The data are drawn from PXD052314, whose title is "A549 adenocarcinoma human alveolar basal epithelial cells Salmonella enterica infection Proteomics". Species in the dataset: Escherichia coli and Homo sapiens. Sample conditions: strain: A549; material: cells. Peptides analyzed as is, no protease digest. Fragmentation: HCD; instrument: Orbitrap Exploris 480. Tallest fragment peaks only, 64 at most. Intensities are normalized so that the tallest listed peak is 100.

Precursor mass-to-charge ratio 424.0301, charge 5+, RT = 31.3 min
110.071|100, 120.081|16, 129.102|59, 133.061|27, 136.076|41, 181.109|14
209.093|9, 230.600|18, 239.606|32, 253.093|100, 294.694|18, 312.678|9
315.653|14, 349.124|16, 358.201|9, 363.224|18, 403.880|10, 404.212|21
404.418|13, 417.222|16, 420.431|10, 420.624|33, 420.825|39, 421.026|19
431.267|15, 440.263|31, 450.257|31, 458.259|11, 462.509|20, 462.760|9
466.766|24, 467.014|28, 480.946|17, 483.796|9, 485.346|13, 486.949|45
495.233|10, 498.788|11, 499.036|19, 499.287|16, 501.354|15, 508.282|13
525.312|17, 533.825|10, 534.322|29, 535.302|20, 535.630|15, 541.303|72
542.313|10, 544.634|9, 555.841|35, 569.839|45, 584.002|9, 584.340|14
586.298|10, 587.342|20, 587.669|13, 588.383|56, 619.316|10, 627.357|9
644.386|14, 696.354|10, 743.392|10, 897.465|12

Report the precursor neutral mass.
The m/z less the proton mass (1.00728), all multiplied by 5, is 2115.114 Da.

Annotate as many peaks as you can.
501.354 y4; 588.383 y5 +S; 294.694 y5²⁺; 363.224 y6²⁺ +H; 440.263 y8²⁺ +PG; 486.949 y12³⁺; 541.303 y13³⁺ +Y; 584.002 y14³⁺ +K; 253.093 b2 +HD; 495.233 b4 +NK; 619.316 b9²⁺; 696.354 b11²⁺ +PG; 349.124 b3-H2O; 239.606 b4-NH3²⁺; 420.431 precursor-H2O⁵⁺; 420.624 precursor-NH3⁵⁺; 110.071 imm H; 120.081 imm F; 136.076 imm Y; 420.825 precursor-NH3⁵⁺ M+1; 421.026 precursor-NH3⁵⁺ M+2; 584.340 y14³⁺ M+1

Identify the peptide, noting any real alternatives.
HDNKYIRYFPGHSKRVV
Reliability: 0.99
Not ruled out: none

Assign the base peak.
The identity of the m/z 110.071 peak is imm H: the immonium ion of histidine.

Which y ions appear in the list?
y4, y5, y6, y8, y12, y13 and y14.

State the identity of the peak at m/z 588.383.
The annotation at m/z 588.383 is y5, which stands for the last 5 residues (SKRVV), charge 1+.